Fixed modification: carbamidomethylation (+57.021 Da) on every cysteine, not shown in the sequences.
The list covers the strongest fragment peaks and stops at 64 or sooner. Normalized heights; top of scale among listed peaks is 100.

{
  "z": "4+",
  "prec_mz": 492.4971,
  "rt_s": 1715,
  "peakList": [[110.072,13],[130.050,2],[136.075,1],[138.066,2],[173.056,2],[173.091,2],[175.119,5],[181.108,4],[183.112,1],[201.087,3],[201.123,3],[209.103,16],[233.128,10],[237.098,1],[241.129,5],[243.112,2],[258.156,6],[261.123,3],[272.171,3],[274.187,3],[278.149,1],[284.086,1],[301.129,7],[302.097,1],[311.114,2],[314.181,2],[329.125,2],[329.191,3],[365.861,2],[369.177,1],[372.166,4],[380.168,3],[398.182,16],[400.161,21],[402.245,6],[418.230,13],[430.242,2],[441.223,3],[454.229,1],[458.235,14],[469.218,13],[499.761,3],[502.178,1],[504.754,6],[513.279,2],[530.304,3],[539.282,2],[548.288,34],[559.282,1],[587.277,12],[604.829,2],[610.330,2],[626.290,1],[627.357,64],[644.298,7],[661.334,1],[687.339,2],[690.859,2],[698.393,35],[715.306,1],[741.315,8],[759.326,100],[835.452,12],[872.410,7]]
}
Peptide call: TRAEEGDIPYHAPQQVR
Confidence in the match: 99%
Chemical formula: C84H131N27O28 | Precursor error: -3.2 ppm | Bonds covered: 15 of 16 | Protein match: IQ domain-containing protein N (IQCN, Q9H0B3) | Taxon: Homo sapiens
Annotated peaks: 175.119: y1 | 274.187: y2 | 402.245: y3 | 530.304: y4 | 627.357: y5 | 314.181: y5 2+ | 698.393: y6 | 835.452: y7 | 418.230: y7 2+ | 499.761: y8 2+ | 548.288: y9 2+ | 365.861: y9 3+ | 604.829: y10 2+ | 690.859: y12 2+ | 258.156: b2 | 329.191: b3 | 458.235: b4 | 587.277: b5 | 644.298: b6 | 759.326: b7 | 380.168: b7 2+ | 872.410: b8 | 513.279: y4-NH3 | 610.330: y5-NH3 | 241.129: b2-NH3 | 626.290: b6-H2O | 741.315: b7-H2O | 430.242: a4 | 559.282: a5 | 173.056: internal-GD | 173.091: internal-AE-CO | 181.108: internal-HA-CO | 201.087: internal-AE | 209.103: internal-HA | 233.128: internal-PY-CO | 261.123: internal-PY | 284.086: internal-EGD-H2O | 301.129: internal-YH | 302.097: internal-EGD | 372.166: internal-YHA | 398.182: internal-PYH | 469.218: internal-PYHA | 110.072: imm H | 136.075: imm Y

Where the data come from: Organism of origin: Homo sapiens. The proteins underwent trypsin digestion. The data were collected using HCD fragmentation.